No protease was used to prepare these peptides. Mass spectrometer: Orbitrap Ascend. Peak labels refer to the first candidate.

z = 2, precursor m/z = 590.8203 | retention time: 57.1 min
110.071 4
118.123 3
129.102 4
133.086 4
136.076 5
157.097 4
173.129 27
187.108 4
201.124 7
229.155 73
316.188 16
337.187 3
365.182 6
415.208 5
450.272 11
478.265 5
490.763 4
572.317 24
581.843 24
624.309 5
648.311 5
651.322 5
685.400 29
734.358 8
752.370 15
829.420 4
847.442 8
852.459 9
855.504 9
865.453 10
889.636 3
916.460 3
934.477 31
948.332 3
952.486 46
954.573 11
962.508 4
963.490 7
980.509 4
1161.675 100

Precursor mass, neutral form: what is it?
1179.626 Da, from (m/z − 1.00728) × 2.

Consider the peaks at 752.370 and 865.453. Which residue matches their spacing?
A gap of 113.083 fits leucine or isoleucine (L/I), residue mass 113.084.

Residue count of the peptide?
The peptide is 11 residues long.

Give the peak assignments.
ion	m/z
y2 +PL	229.155
y3 +S	316.188
y8	852.459
y9 +Q	980.509
y9 2+	490.763
b2 +SI	201.124
b6	651.322
b7 +T	752.370
b8 +I	865.453
b9 +S	952.486
y9-H2O	962.508
y9-NH3	963.490
b7-H2O	734.358
b8-H2O	847.442
b9-H2O	934.477
a2	173.129
immonium H	110.071

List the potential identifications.
SIQGQHTISPL, 0.99

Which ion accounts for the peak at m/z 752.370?
The peak at m/z 752.370 comes from b7, that is, the first 7 residues (SIQGQHT), charge 1+.